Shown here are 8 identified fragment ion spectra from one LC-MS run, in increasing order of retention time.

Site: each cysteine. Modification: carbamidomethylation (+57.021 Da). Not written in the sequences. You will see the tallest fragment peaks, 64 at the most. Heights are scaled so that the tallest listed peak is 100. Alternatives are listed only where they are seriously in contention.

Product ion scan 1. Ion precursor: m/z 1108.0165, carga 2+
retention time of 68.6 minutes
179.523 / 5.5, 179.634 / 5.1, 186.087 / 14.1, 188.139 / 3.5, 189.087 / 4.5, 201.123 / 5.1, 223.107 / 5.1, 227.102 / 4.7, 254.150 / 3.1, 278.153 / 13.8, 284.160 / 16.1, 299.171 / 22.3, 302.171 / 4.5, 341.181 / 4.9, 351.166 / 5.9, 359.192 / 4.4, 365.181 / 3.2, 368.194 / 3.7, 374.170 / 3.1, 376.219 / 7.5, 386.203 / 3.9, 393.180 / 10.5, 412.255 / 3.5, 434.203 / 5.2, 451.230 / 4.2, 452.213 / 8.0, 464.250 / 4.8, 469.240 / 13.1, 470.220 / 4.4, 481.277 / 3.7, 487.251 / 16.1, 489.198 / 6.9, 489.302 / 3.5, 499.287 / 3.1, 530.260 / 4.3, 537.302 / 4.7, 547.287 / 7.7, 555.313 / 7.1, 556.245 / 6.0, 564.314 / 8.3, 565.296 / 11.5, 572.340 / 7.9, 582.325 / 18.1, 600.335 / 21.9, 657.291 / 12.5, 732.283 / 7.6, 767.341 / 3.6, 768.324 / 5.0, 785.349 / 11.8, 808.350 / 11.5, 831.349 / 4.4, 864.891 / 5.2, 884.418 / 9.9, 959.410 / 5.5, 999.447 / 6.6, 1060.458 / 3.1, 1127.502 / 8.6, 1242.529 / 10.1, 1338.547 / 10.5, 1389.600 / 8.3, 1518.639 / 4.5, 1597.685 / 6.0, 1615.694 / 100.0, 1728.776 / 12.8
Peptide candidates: {"TSLGELPEFNQDVQTYDMK": "firm, 99%"}
Formula: C96H147N23O35S | Organism: Porites lobata | Specificity: one end was not made by the enzyme | Stretches of unproven order: T1-S2, E5-N10, M18-K19
Interpreted peaks: 278.153 -> y2; 393.180 -> y3; 556.245 -> y4; 657.291 -> y5; 785.349 -> y6; 884.418 -> y7; 999.447 -> y8; 1127.502 -> y9; 189.087 -> b2; 302.171 -> b3; 359.192 -> b4; 767.341 -> y6-H2O; 768.324 -> y6-NH3; 1597.685 -> y13-NH3; 284.160 -> b3-H2O; 341.181 -> b4-H2O; 470.220 -> b5-H2O; 374.170 -> internal PEF; 487.251 -> internal LPEF

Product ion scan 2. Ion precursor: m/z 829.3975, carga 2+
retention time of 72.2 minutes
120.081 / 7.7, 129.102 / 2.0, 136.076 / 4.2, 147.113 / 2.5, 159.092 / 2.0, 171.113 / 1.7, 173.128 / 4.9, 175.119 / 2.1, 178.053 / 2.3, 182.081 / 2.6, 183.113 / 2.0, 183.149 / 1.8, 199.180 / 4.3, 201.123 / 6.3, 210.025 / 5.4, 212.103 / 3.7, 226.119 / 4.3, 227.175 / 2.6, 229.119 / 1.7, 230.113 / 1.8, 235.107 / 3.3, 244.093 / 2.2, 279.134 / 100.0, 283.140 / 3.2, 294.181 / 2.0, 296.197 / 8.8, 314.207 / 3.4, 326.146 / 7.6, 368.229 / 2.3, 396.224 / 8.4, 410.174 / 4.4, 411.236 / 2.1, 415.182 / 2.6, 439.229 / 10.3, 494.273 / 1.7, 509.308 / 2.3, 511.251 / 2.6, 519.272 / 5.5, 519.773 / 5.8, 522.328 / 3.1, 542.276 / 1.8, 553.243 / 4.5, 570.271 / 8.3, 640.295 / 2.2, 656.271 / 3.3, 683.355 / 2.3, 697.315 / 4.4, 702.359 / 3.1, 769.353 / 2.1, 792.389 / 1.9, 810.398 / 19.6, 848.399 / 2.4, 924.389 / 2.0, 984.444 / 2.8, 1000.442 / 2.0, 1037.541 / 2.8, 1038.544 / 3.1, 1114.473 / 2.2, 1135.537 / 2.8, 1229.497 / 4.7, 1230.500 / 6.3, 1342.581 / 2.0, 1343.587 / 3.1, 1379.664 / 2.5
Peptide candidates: {"ISLLDDTELSCDFK picked at isotope +2": "good, 95%"}
Formula: C71H114N16O27S | Organism: Porites lobata | Stretches of unproven order: I1-S2, D6-E8, S10-D12
Interpreted peaks: 147.113 -> y1; 294.181 -> y2; 656.271 -> y5; 769.353 -> y6; 1114.473 -> y9; 1229.497 -> y10; 1342.581 -> y11; 201.123 -> b2; 314.207 -> b3; 129.102 -> y1-H2O; 183.113 -> b2-H2O; 296.197 -> b3-H2O; 173.128 -> a2; 120.081 -> Imm-F; 1230.500 -> y10 isotope; 1343.587 -> y11 isotope

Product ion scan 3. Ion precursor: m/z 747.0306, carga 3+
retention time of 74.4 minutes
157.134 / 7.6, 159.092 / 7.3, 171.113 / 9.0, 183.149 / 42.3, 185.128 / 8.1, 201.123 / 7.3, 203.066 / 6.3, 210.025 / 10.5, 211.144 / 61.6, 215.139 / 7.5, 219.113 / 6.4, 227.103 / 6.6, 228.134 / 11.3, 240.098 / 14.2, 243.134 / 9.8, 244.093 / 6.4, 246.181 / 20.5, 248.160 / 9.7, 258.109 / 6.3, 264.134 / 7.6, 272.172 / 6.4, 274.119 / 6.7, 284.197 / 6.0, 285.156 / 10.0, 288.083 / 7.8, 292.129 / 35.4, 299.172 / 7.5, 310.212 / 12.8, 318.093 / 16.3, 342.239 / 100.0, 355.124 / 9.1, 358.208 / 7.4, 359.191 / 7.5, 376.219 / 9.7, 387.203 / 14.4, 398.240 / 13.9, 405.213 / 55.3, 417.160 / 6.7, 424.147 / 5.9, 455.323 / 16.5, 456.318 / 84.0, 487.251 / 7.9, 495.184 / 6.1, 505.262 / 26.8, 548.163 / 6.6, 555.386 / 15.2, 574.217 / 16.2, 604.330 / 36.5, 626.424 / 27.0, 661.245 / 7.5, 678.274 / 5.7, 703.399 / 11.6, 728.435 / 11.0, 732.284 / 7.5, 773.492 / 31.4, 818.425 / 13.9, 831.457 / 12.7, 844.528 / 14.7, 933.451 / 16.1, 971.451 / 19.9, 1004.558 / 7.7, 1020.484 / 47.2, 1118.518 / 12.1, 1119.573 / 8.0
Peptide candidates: {"GDDYNLAIEQDCAFAVPIVK picked at isotope +1": "firm, 99%"}
Formula: C99H152N24O33S | Organism: Porites lobata | Stretches of unproven order: G1-D3, Y4-L6, A7-D11, P17-I18, V19-K20
Interpreted peaks: 246.181 -> y2; 456.318 -> y4; 555.386 -> y5; 626.424 -> y6; 773.492 -> y7; 844.528 -> y8; 1004.558 -> y9; 288.083 -> b3; 678.274 -> b6; 342.239 -> y3-NH3; 548.163 -> b5-NH3; 661.245 -> b6-NH3; 732.284 -> b7-NH3; 299.172 -> internal NLA; 310.212 -> internal VPI

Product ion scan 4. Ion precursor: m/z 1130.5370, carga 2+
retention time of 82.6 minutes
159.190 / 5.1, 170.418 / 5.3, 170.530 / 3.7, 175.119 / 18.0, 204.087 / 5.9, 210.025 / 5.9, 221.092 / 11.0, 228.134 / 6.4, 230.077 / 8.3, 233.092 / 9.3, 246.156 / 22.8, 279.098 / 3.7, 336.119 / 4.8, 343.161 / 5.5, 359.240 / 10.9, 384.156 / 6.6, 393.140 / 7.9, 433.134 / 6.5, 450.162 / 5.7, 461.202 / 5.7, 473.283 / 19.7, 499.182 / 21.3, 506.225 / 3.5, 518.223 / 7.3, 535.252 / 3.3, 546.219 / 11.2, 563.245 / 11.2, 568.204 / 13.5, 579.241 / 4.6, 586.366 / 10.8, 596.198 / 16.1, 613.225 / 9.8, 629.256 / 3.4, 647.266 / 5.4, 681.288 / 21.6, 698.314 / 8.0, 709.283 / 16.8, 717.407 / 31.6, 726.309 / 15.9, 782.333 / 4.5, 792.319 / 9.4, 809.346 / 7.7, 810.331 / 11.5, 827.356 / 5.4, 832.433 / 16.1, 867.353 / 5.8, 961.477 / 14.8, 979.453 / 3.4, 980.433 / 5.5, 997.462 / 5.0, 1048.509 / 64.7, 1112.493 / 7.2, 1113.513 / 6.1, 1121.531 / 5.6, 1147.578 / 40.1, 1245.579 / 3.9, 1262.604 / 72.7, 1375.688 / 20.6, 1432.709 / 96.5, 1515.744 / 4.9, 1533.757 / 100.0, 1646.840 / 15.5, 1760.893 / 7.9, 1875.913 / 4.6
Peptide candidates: {"YGYDNLTGLDVSEDMLNIAR picked at isotope +1": "firm, 99%"}
Formula: C97H151N25O35S | Stretches of unproven order: Y1-G2
Interpreted peaks: 175.119 -> y1; 246.156 -> y2; 359.240 -> y3; 473.283 -> y4; 586.366 -> y5; 717.407 -> y6; 832.433 -> y7; 961.477 -> y8; 1048.509 -> y9; 1147.578 -> y10; 1262.604 -> y11; 1375.688 -> y12; 1432.709 -> y13; 1533.757 -> y14; 1646.840 -> y15; 1760.893 -> y16; 1875.913 -> y17; 221.092 -> b2; 384.156 -> b3; 499.182 -> b4; 613.225 -> b5; 726.309 -> b6; 827.356 -> b7; 997.462 -> b9; 1112.493 -> b10; 1245.579 -> y11-NH3; 1515.744 -> y14-H2O; 596.198 -> b5-NH3; 709.283 -> b6-NH3; 809.346 -> b7-H2O; 810.331 -> b7-NH3; 867.353 -> b8-NH3; 979.453 -> b9-H2O; 980.433 -> b9-NH3; 698.314 -> a6; 228.134 -> internal NL; 230.077 -> internal DN; 279.098 -> internal YD; 336.119 -> internal GYD; 343.161 -> internal DNL; 393.140 -> internal YDN; 450.162 -> internal GYDN; 506.225 -> internal YDNL

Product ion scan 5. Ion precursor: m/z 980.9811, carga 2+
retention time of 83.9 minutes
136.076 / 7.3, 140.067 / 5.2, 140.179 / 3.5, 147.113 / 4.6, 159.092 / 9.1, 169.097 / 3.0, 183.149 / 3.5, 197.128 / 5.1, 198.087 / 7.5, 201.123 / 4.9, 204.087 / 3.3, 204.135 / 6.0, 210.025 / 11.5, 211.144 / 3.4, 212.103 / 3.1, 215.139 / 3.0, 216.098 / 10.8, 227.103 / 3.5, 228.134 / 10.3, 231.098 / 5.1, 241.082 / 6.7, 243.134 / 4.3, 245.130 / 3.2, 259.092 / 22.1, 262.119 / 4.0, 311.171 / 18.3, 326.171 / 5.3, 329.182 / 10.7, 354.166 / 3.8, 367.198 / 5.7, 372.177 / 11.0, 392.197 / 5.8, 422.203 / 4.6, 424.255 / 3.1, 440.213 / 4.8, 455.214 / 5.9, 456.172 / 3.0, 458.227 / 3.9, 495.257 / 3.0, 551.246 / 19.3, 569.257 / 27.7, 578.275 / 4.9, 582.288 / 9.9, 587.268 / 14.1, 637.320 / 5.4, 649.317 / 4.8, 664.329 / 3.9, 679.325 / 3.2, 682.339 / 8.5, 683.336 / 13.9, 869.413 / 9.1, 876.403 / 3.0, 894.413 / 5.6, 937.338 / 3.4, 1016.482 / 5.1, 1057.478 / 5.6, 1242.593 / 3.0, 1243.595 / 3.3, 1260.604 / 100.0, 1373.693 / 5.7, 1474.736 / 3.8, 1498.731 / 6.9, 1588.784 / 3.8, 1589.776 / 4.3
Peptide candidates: {"EEINTIPFFWTSQYGK picked at isotope +1": "firm, 99%"}
Formula: C93H130N20O27 | Organism: Porites lobata | Stretches of unproven order: P7-F8
Interpreted peaks: 147.113 -> y1; 204.135 -> y2; 367.198 -> y3; 495.257 -> y4; 582.288 -> y5; 683.336 -> y6; 869.413 -> y7; 1016.482 -> y8; 1260.604 -> y10; 1373.693 -> y11; 1474.736 -> y12; 1588.784 -> y13; 259.092 -> b2; 372.177 -> b3; 587.268 -> b5; 1242.593 -> y10-H2O; 241.082 -> b2-H2O; 354.166 -> b3-H2O; 569.257 -> b5-H2O; 682.339 -> b6-H2O; 231.098 -> a2; 183.149 -> internal IP-CO; 197.128 -> internal TI-H2O; 198.087 -> internal NT-H2O; 211.144 -> internal IP; 215.139 -> internal TI; 216.098 -> internal NT; 228.134 -> internal IN; 243.134 -> internal EI; 245.130 -> internal PF; 311.171 -> internal INT-H2O; 329.182 -> internal INT; 392.197 -> internal PFF; 458.227 -> internal EINT; 578.275 -> internal PFFW; 679.325 -> internal PFFWT; 136.076 -> Imm-Y; 159.092 -> Imm-W; 1243.595 -> y10-H2O isotope; 1589.776 -> y13 isotope

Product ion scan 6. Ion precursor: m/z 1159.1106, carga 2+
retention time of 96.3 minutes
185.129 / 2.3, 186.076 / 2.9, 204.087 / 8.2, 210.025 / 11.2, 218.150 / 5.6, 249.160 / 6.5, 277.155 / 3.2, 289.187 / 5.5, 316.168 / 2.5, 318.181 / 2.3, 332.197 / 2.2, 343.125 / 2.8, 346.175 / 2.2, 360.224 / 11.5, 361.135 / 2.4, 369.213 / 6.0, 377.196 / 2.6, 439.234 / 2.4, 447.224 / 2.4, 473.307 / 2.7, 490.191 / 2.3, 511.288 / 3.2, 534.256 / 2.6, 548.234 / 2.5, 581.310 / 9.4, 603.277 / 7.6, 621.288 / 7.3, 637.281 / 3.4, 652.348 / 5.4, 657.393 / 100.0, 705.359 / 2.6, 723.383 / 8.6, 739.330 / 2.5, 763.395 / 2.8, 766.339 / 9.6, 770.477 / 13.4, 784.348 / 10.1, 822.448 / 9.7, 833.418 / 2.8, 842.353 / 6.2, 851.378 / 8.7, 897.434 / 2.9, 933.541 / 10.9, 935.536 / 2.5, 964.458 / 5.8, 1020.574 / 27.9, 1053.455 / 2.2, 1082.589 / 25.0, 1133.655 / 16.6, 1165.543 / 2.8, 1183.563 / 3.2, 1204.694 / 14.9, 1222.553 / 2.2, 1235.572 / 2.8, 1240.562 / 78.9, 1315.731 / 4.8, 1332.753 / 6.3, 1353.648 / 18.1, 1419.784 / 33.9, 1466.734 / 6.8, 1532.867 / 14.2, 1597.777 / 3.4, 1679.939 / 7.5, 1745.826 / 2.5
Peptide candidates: {"LYSSDAFISQAISYIPSLAAAK picked at isotope +1": "firm, 99%"}
Formula: C107H166N24O33 | Organism: Porites lobata | Stretches of unproven order: L1-Y2, S3-A6, P16-S17, A21-K22
Interpreted peaks: 218.150 -> y2; 289.187 -> y3; 360.224 -> y4; 473.307 -> y5; 657.393 -> y7; 770.477 -> y8; 933.541 -> y9; 1020.574 -> y10; 1133.655 -> y11; 1204.694 -> y12; 1332.753 -> y13; 1419.784 -> y14; 1532.867 -> y15; 1679.939 -> y16; 277.155 -> b2; 637.281 -> b6; 784.348 -> b7; 897.434 -> b8; 1183.563 -> b11; 1315.731 -> y13-NH3; 346.175 -> b3-H2O; 548.234 -> b5-H2O; 766.339 -> b7-H2O; 1165.543 -> b11-H2O; 249.160 -> a2; 185.129 -> internal AI; 332.197 -> internal AFI; 361.135 -> internal SSDA; 369.213 -> internal PSLA; 447.224 -> internal DAFI; 511.288 -> internal PSLAAA

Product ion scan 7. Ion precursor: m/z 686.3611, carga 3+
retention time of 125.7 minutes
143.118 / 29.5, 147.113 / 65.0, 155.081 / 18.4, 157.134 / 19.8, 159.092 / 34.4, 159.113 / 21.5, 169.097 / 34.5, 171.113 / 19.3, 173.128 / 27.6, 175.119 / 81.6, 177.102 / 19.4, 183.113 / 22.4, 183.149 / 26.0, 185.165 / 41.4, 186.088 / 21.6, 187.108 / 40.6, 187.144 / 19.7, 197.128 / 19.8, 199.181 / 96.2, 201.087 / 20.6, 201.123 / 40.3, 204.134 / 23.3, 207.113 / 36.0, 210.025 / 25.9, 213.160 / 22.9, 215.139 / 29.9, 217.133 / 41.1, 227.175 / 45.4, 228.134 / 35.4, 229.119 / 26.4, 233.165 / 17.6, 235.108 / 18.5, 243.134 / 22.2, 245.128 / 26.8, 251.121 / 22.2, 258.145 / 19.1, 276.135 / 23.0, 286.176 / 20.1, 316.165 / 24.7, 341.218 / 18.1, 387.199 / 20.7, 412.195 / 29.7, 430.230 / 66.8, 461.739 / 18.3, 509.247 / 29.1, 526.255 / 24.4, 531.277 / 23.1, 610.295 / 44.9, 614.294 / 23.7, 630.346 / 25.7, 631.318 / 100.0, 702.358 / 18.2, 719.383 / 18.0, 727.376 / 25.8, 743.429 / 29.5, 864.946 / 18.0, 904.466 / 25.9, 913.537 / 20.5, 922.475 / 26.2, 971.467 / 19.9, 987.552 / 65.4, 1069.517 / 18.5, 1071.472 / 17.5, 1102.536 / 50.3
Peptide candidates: {"ESGRPPLGQM[+15.9949]PFLVTPEGK picked at isotope +1": "good, 90%"}
Formula: C91H146N24O28S | Stretches of unproven order: E1-Q9, P11-F12, P16-E17
Interpreted peaks: 147.113 -> y1; 204.134 -> y2; 430.230 -> y4; 531.277 -> y5; 630.346 -> y6; 743.429 -> y7; 987.552 -> y9; 922.475 -> b9; 461.739 -> b9++; 1069.517 -> b10; 187.108 -> y2-NH3; 412.195 -> b4-H2O; 509.247 -> b5-H2O; 719.383 -> b7-H2O; 904.466 -> b9-H2O; 526.255 -> b10-H2O++

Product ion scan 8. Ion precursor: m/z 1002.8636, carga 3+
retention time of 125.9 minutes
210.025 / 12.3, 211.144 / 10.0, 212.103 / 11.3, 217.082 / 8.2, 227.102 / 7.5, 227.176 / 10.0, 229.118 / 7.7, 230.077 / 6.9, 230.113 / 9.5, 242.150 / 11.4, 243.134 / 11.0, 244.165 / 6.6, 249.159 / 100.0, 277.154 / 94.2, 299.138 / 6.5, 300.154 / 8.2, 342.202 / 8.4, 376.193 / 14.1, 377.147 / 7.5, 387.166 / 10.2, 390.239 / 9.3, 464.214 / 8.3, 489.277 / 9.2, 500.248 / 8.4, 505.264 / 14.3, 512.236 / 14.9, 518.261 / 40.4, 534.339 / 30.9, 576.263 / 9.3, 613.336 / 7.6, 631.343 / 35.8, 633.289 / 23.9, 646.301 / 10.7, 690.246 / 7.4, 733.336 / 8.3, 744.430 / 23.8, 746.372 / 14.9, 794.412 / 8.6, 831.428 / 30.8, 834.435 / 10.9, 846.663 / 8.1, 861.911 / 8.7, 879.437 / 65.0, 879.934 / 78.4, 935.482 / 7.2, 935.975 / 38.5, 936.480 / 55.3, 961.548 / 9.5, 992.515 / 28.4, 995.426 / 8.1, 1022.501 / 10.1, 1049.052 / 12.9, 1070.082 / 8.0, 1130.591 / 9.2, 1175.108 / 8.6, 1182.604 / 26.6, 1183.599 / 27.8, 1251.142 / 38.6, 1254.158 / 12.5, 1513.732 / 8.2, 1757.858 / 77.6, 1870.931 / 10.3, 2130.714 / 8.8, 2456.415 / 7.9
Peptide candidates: {"YLLDPGSYLIIPTTFEPNHQGDFIVR picked at isotope +1": "good, 90%"}
Formula: C141H209N33O40 | Organism: Porites lobata | Stretches of unproven order: Y1-L2, P5-S7, P12-E16, P17-H19, Q20-D22, F23-R26
Interpreted peaks: 534.339 -> y4; 834.435 -> y7; 1182.604 -> y10; 1757.858 -> y15; 879.437 -> y15++; 1870.931 -> y16; 935.975 -> y16++; 992.515 -> y17++; 1049.052 -> y18++; 1130.591 -> y19++; 1251.142 -> y22++; 277.154 -> b2; 390.239 -> b3; 505.264 -> b4; 746.372 -> b7; 249.159 -> a2; 211.144 -> internal IP; 212.103 -> internal PN; 227.102 -> internal EP; 227.176 -> internal LL; 229.118 -> internal LD; 300.154 -> internal PTT; 342.202 -> internal LLD; 518.261 -> internal PGSYL; 576.263 -> internal PTTFE; 631.343 -> internal PGSYLI; 879.934 -> y15++ isotope; 936.480 -> y16++ isotope; 1183.599 -> y10 isotope

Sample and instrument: In terms of species, the sample is from Porites lobata. The sample: material: coral fragment; extract: host S9 post-mitochondrial protein fraction, tryptic digest. Proteolysis: trypsin. The mass spectrometer used was Q Exactive, with HCD as the fragmentation method.